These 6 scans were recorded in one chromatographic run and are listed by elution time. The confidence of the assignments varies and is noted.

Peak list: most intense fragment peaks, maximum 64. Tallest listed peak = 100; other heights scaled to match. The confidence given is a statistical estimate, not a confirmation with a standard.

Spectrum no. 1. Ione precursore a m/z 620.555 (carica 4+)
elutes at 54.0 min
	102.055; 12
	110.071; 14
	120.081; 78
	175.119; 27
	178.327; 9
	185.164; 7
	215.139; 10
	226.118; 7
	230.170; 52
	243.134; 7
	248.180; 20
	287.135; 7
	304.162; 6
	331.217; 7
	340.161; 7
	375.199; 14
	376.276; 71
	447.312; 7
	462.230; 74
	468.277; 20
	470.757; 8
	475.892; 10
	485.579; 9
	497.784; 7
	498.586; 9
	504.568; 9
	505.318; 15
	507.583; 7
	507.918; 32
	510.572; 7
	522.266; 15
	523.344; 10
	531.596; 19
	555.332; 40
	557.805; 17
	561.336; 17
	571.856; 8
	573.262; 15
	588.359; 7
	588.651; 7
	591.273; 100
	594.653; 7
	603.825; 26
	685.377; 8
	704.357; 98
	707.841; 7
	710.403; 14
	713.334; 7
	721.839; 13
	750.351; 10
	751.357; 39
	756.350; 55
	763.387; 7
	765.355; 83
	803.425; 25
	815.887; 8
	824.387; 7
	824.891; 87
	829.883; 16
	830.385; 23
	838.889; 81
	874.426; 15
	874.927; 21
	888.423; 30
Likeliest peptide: (tmt)-THIEQRPDC(mmts)SSFVIESAER
Assignment confidence: near certain
Other possibilities: none close
PTMs: a TMT 6/10/11-plex tag on the N-terminus and methylthio (MMTS) blocking on C9
Formula: C101[13C]4H168N29[15N]O35S2
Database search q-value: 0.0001
From protein: Myosin-binding protein C, fast-type (Mybpc2, Q5XKE0)
Observed mass: 2478.191 Da
Fragment matches:
	102.055; 12 (E immonium)
	110.071; 14 (H immonium)
	120.081; 78 (F immonium)
	175.119; 27 (y1)
	178.327; 9 (?)
	185.164; 7 (?)
	215.139; 10 (internal IE-CO)
	226.118; 7 (?)
	230.170; 52 (tag ion)
	243.134; 7 (internal IE)
	248.180; 20 (?)
	287.135; 7 (y2-NH3)
	304.162; 6 (y2)
	331.217; 7 (b1)
	340.161; 7 (?)
	375.199; 14 (y3)
	376.276; 71 (?)
	447.312; 7 (?)
	462.230; 74 (y4)
	468.277; 20 (b2)
	470.757; 8 (?)
	475.892; 10 (?)
	485.579; 9 (?)
	497.784; 7 (b6++)
	498.586; 9 (?)
	504.568; 9 (?)
	505.318; 15 (?)
	507.583; 7 (?)
	507.918; 32 (?)
	510.572; 7 (b11+++)
	522.266; 15 (?)
	523.344; 10 (?)
	531.596; 19 (?)
	555.332; 40 (?)
	557.805; 17 (?)
	561.336; 17 (?)
	571.856; 8 (?)
	573.262; 15 (y5-H2O)
	588.359; 7 (?)
	588.651; 7 (?)
	591.273; 100 (y5)
	594.653; 7 (?)
	603.825; 26 (b8++)
	685.377; 8 (?)
	704.357; 98 (y6)
	707.841; 7 (?)
	710.403; 14 (b4)
	713.334; 7 (?)
	721.839; 13 (b10++)
	750.351; 10 (?)
	751.357; 39 (?)
	756.350; 55 (b11-H2O++)
	763.387; 7 (?)
	765.355; 83 (b11++)
	803.425; 25 (y7)
	815.887; 8 (?)
	824.387; 7 (?)
	824.891; 87 (?)
	829.883; 16 (b12-H2O++)
	830.385; 23 (b12-H2O++ isotope)
	838.889; 81 (b12++)
	874.426; 15 (?)
	874.927; 21 (?)
	888.423; 30 (b13++)

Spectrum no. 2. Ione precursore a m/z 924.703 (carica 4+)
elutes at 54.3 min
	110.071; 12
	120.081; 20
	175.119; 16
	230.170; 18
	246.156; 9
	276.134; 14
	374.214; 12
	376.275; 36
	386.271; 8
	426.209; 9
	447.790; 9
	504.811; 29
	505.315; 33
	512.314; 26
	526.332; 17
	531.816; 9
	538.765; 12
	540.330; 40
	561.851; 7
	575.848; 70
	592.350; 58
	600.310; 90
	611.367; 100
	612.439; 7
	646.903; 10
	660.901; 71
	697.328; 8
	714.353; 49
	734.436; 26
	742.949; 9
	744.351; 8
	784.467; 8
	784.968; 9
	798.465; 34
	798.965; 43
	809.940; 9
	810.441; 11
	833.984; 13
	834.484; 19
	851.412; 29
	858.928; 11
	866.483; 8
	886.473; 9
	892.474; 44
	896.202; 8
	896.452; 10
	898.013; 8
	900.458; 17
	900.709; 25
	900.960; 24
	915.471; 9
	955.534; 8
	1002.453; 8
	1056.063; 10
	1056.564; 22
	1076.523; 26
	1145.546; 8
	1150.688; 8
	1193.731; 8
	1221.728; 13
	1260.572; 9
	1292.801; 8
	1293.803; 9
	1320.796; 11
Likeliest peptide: (tmt)-RLLGPQNAAAVFQAQNSDVQDS(ph)PQHNPEQAR
Assignment confidence: near certain
Other possibilities: none close
PTMs: a TMT 6/10/11-plex tag on the N-terminus and phosphorylation on S22
Formula: C150[13C]4H245N49[15N]O54P
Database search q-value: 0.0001
From protein: Myotilin (Myot, Q9JIF9)
Observed mass: 3694.783 Da
Fragment matches:
	110.071; 12 (H immonium)
	120.081; 20 (F immonium)
	175.119; 16 (y1)
	230.170; 18 (tag ion)
	246.156; 9 (y2)
	276.134; 14 (internal FQ)
	374.214; 12 (y3)
	376.275; 36 (?)
	386.271; 8 (b1)
	426.209; 9 (y7++)
	447.790; 9 (b6++)
	504.811; 29 (b7++)
	505.315; 33 (b7++ isotope)
	512.314; 26 (?)
	526.332; 17 (?)
	531.816; 9 (b8-NH3++)
	538.765; 12 (y9++)
	540.330; 40 (b8++)
	561.851; 7 (?)
	575.848; 70 (b9++)
	592.350; 58 (?)
	600.310; 90 (y5)
	611.367; 100 (b10++)
	612.439; 7 (b3)
	646.903; 10 (?)
	660.901; 71 (b11++)
	697.328; 8 (y6-NH3)
	714.353; 49 (y6)
	734.436; 26 (b12++)
	742.949; 9 (?)
	744.351; 8 (y13-H3PO4++)
	784.467; 8 (?)
	784.968; 9 (?)
	798.465; 34 (b13++)
	798.965; 43 (b13++ isotope)
	809.940; 9 (?)
	810.441; 11 (?)
	833.984; 13 (b14++)
	834.484; 19 (b14++ isotope)
	851.412; 29 (y7)
	858.928; 11 (?)
	866.483; 8 (?)
	886.473; 9 (?)
	892.474; 44 (?)
	896.202; 8 (?)
	896.452; 10 (?)
	898.013; 8 (b15++)
	900.458; 17 (?)
	900.709; 25 (?)
	900.960; 24 (?)
	915.471; 9 (?)
	955.534; 8 (?)
	1002.453; 8 (?)
	1056.063; 10 (b18++)
	1056.564; 22 (b18++ isotope)
	1076.523; 26 (y9)
	1145.546; 8 (y10-H3PO4)
	1150.688; 8 (b9)
	1193.731; 8 (a10)
	1221.728; 13 (b10)
	1260.572; 9 (y11-H3PO4)
	1292.801; 8 (a11)
	1293.803; 9 (a11 isotope)
	1320.796; 11 (b11)

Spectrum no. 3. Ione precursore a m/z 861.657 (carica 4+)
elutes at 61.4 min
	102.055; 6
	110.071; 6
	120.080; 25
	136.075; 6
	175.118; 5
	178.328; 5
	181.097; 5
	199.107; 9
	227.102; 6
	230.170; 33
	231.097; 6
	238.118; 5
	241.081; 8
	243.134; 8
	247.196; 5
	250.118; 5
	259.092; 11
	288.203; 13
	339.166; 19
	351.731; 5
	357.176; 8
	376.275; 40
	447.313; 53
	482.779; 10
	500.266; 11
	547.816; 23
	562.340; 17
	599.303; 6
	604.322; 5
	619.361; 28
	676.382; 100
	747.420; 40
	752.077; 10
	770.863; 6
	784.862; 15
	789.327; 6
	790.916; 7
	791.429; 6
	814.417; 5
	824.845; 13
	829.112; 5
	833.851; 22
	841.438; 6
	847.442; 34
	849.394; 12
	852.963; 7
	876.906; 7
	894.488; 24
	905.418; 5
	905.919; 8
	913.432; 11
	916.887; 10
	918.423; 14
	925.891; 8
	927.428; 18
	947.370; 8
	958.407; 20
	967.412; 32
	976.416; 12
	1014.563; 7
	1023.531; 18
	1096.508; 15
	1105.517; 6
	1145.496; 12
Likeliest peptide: (tmt)-S(ph)NSFSDEREFSAPSTPTGTLEFAGGDAK(tmt)
Assignment confidence: toss-up
Other possibilities: (tmt)-SNS(ph)FSDEREFSAPSTPTGTLEFAGGDAK(tmt) [toss-up]; (tmt)-SNSFS(ph)DEREFSAPSTPTGTLEFAGGDAK(tmt) [long shot]
The doubt is over which residue is modified.
From protein: AHNAK nucleoprotein (Ahnak, E9Q616)
Observed mass: 3442.599 Da
Fragment matches for the first candidate:
	102.055; 6 (E immonium)
	110.071; 6 (?)
	120.080; 25 (F immonium)
	136.075; 6 (?)
	175.118; 5 (?)
	178.328; 5 (?)
	181.097; 5 (internal TP-H2O)
	199.107; 9 (internal TP)
	227.102; 6 (?)
	230.170; 33 (tag ion)
	231.097; 6 (?)
	238.118; 5 (?)
	241.081; 8 (?)
	243.134; 8 (internal LE)
	247.196; 5 (?)
	250.118; 5 (?)
	259.092; 11 (?)
	288.203; 13 (?)
	339.166; 19 (?)
	351.731; 5 (?)
	357.176; 8 (internal APST)
	376.275; 40 (y1)
	447.313; 53 (y2)
	482.779; 10 (?)
	500.266; 11 (b3-H3PO4)
	547.816; 23 (?)
	562.340; 17 (y3)
	599.303; 6 (internal PTGTLE)
	604.322; 5 (?)
	619.361; 28 (y4)
	676.382; 100 (y5)
	747.420; 40 (y6)
	752.077; 10 (?)
	770.863; 6 (?)
	784.862; 15 (b12-H3PO4++)
	789.327; 6 (b11-H2O++)
	790.916; 7 (?)
	791.429; 6 (?)
	814.417; 5 (?)
	824.845; 13 (b12-H2O++)
	829.112; 5 (?)
	833.851; 22 (b12++)
	841.438; 6 (?)
	847.442; 34 (?)
	849.394; 12 (b6-H3PO4)
	852.963; 7 (?)
	876.906; 7 (b14-H3PO4++)
	894.488; 24 (y7)
	905.418; 5 (?)
	905.919; 8 (?)
	913.432; 11 (?)
	916.887; 10 (b14-H2O++)
	918.423; 14 (?)
	925.891; 8 (b14++)
	927.428; 18 (b15-H3PO4++)
	947.370; 8 (b6)
	958.407; 20 (?)
	967.412; 32 (b15-H2O++)
	976.416; 12 (b15++)
	1014.563; 7 (?)
	1023.531; 18 (y8)
	1096.508; 15 (?)
	1105.517; 6 (b19-H3PO4++)
	1145.496; 12 (b19-H2O++)

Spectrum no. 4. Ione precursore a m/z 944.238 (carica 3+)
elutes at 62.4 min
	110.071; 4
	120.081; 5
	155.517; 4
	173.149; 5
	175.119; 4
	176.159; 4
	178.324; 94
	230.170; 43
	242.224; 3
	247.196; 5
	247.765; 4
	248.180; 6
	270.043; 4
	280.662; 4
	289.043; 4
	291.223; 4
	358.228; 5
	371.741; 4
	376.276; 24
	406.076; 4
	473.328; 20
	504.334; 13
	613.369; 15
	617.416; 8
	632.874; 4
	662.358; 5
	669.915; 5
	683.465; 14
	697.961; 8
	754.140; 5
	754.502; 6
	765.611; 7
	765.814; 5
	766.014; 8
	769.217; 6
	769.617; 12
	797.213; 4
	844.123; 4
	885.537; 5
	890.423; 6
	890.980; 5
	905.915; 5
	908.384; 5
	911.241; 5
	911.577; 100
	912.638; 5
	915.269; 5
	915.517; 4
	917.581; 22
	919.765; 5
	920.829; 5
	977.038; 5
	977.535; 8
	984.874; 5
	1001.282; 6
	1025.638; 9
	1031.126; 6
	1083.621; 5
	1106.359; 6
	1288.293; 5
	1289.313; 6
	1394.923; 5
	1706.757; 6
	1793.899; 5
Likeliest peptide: (tmt)-AGS(ph)NLK(tmt)VDIPISGK(tmt)PLPK(tmt)
Assignment confidence: very likely
Other possibilities: none close
PTMs: a TMT 6/10/11-plex tag on the N-terminus, phosphorylation on S3, a TMT 6/10/11-plex tag on K6, a TMT 6/10/11-plex tag on K14 and a TMT 6/10/11-plex tag on K18
Formula: C115[13C]16H225N26[15N]4O35P
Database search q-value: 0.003
From protein: Titin (Ttn, A2ASS6)
Observed mass: 2829.692 Da
Fragment matches:
	110.071; 4 (?)
	120.081; 5 (?)
	155.517; 4 (?)
	173.149; 5 (?)
	175.119; 4 (?)
	176.159; 4 (?)
	178.324; 94 (?)
	230.170; 43 (tag ion)
	242.224; 3 (?)
	247.196; 5 (?)
	247.765; 4 (?)
	248.180; 6 (?)
	270.043; 4 (?)
	280.662; 4 (?)
	289.043; 4 (?)
	291.223; 4 (?)
	358.228; 5 (b2)
	371.741; 4 (?)
	376.276; 24 (y1)
	406.076; 4 (?)
	473.328; 20 (y2)
	504.334; 13 (?)
	613.369; 15 (b8-H3PO4++)
	617.416; 8 (?)
	632.874; 4 (?)
	662.358; 5 (b8++)
	669.915; 5 (b9-H3PO4++)
	683.465; 14 (y4)
	697.961; 8 (y9++)
	754.140; 5 (?)
	754.502; 6 (y10++)
	765.611; 7 (?)
	765.814; 5 (?)
	766.014; 8 (?)
	769.217; 6 (?)
	769.617; 12 (?)
	797.213; 4 (?)
	844.123; 4 (?)
	885.537; 5 (?)
	890.423; 6 (?)
	890.980; 5 (?)
	905.915; 5 (?)
	908.384; 5 (?)
	911.241; 5 (?)
	911.577; 100 (parent-H3PO4+++)
	912.638; 5 (?)
	915.269; 5 (?)
	915.517; 4 (?)
	917.581; 22 (?)
	919.765; 5 (?)
	920.829; 5 (?)
	977.038; 5 (?)
	977.535; 8 (?)
	984.874; 5 (?)
	1001.282; 6 (?)
	1025.638; 9 (b14-H3PO4++)
	1031.126; 6 (?)
	1083.621; 5 (?)
	1106.359; 6 (?)
	1288.293; 5 (?)
	1289.313; 6 (?)
	1394.923; 5 (y9)
	1706.757; 6 (?)
	1793.899; 5 (?)

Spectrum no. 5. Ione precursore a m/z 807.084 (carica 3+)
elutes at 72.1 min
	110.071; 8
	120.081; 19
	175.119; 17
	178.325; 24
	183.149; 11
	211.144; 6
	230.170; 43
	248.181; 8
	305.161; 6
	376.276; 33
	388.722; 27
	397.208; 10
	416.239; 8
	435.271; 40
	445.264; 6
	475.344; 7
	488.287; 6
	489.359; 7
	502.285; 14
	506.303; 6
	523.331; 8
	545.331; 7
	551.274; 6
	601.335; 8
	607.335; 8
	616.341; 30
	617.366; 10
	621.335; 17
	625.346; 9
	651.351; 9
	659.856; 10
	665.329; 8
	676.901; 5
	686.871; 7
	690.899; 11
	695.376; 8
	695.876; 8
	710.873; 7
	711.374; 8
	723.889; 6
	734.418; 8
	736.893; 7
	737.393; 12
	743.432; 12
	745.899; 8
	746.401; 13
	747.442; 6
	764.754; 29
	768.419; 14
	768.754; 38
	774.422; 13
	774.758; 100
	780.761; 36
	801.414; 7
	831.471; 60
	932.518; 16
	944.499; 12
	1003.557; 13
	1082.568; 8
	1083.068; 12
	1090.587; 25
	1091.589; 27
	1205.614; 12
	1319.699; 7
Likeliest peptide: (tmt)-HRPSS(ph)LNLDSATPIADLFR
Assignment confidence: likely
Other possibilities: (tmt)-HRPS(ph)SLNLDSATPIADLFR [long shot]
The doubt is over which residue is modified.
From protein: Rho GTPase-activating protein 31 (Arhgap31, A6X8Z5)
Observed mass: 2418.230 Da
Fragment matches for the first candidate:
	110.071; 8 (H immonium)
	120.081; 19 (F immonium)
	175.119; 17 (y1)
	178.325; 24 (?)
	183.149; 11 (internal PI-CO)
	211.144; 6 (internal PI)
	230.170; 43 (tag ion)
	248.181; 8 (?)
	305.161; 6 (y2-NH3)
	376.276; 33 (?)
	388.722; 27 (b5-H3PO4++)
	397.208; 10 (internal PIAD)
	416.239; 8 (y7++)
	435.271; 40 (y3)
	445.264; 6 (b6-H3PO4++)
	475.344; 7 (?)
	488.287; 6 (?)
	489.359; 7 (?)
	502.285; 14 (y9++)
	506.303; 6 (b2-NH3)
	523.331; 8 (b2)
	545.331; 7 (?)
	551.274; 6 (b7++)
	601.335; 8 (?)
	607.335; 8 (?)
	616.341; 30 (b9-H3PO4++)
	617.366; 10 (?)
	621.335; 17 (y5)
	625.346; 9 (?)
	651.351; 9 (?)
	659.856; 10 (y12++)
	665.329; 8 (b9++)
	676.901; 5 (?)
	686.871; 7 (?)
	690.899; 11 (?)
	695.376; 8 (b11-H3PO4++)
	695.876; 8 (b11-H3PO4++ isotope)
	710.873; 7 (?)
	711.374; 8 (?)
	723.889; 6 (?)
	734.418; 8 (y6)
	736.893; 7 (?)
	737.393; 12 (?)
	743.432; 12 (?)
	745.899; 8 (b12-H3PO4++)
	746.401; 13 (b12-H3PO4++ isotope)
	747.442; 6 (?)
	764.754; 29 (?)
	768.419; 14 (?)
	768.754; 38 (?)
	774.422; 13 (parent-H3PO4+++)
	774.758; 100 (?)
	780.761; 36 (?)
	801.414; 7 (parent-NH3+++)
	831.471; 60 (y7)
	932.518; 16 (y8)
	944.499; 12 (?)
	1003.557; 13 (y9)
	1082.568; 8 (?)
	1083.068; 12 (?)
	1090.587; 25 (y10)
	1091.589; 27 (y10 isotope)
	1205.614; 12 (y11)
	1319.699; 7 (?)

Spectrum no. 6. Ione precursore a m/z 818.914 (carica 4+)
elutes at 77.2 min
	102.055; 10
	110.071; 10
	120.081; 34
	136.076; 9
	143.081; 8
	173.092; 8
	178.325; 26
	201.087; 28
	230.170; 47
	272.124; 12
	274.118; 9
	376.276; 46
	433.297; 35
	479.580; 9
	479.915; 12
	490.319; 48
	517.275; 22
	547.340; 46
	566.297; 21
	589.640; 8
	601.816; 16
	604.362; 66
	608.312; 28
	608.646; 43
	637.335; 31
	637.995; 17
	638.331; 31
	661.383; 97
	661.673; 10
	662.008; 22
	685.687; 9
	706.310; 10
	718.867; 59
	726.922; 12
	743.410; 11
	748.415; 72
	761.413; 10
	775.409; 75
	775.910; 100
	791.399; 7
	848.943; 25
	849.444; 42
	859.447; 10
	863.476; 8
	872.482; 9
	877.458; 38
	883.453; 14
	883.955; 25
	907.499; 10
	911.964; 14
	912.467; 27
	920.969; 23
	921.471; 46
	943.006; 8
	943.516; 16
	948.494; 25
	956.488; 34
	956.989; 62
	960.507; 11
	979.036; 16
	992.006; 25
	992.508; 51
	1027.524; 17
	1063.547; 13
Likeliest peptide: (tmt)-SS(ph)M(ox)K(tmt)TLAYLFSGAAAAAEAESGGGGGK(tmt)
Assignment confidence: toss-up
Other possibilities: (tmt)-S(ph)SM(ox)K(tmt)TLAYLFSGAAAAAEAESGGGGGK(tmt) [long shot]; (tmt)-SSM(ox)K(tmt)T(ph)LAYLFSGAAAAAEAESGGGGGK(tmt) [long shot]
The doubt is over which residue is modified.
From protein: Myosin-1 (Myh1, Q5SX40)
Observed mass: 3271.627 Da
Fragment matches for the first candidate:
	102.055; 10 (E immonium)
	110.071; 10 (?)
	120.081; 34 (F immonium)
	136.076; 9 (Y immonium)
	143.081; 8 (internal AA)
	173.092; 8 (internal AE-CO)
	178.325; 26 (?)
	201.087; 28 (internal AE)
	230.170; 47 (tag ion)
	272.124; 12 (internal AAE)
	274.118; 9 (?)
	376.276; 46 (y1)
	433.297; 35 (y2)
	479.580; 9 (?)
	479.915; 12 (?)
	490.319; 48 (y3)
	517.275; 22 (?)
	547.340; 46 (y4)
	566.297; 21 (?)
	589.640; 8 (?)
	601.816; 16 (b6++)
	604.362; 66 (y5)
	608.312; 28 (?)
	608.646; 43 (?)
	637.335; 31 (b7++)
	637.995; 17 (?)
	638.331; 31 (?)
	661.383; 97 (y6)
	661.673; 10 (?)
	662.008; 22 (?)
	685.687; 9 (?)
	706.310; 10 (?)
	718.867; 59 (b8++)
	726.922; 12 (?)
	743.410; 11 (?)
	748.415; 72 (y7)
	761.413; 10 (?)
	775.409; 75 (b9++)
	775.910; 100 (b9++ isotope)
	791.399; 7 (?)
	848.943; 25 (b10++)
	849.444; 42 (b10++ isotope)
	859.447; 10 (y8-H2O)
	863.476; 8 (?)
	872.482; 9 (?)
	877.458; 38 (y8)
	883.453; 14 (b11-H2O++)
	883.955; 25 (b11-H2O++ isotope)
	907.499; 10 (b13-H3PO4++)
	911.964; 14 (b12-H2O++)
	912.467; 27 (b12-H2O++ isotope)
	920.969; 23 (b12++)
	921.471; 46 (b12++ isotope)
	943.006; 8 (?)
	943.516; 16 (?)
	948.494; 25 (y9)
	956.488; 34 (b13++)
	956.989; 62 (b13++ isotope)
	960.507; 11 (?)
	979.036; 16 (?)
	992.006; 25 (b14++)
	992.508; 51 (b14++ isotope)
	1027.524; 17 (b15++)
	1063.547; 13 (?)

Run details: Species of origin: Mus musculus. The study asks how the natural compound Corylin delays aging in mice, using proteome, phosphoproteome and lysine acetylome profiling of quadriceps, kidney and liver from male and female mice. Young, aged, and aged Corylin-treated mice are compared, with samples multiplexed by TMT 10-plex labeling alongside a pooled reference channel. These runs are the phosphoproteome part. The sample: strain: C57BL/6J; material: quadriceps muscle; extract: TiO2 phosphopeptide enrichment (acetyl-lysine flow-through); sex: male; mixed groups: young, aged, aged + Corylin, pooled reference. Protease used: trypsin. Note that the instrument was Orbitrap Fusion Lumos.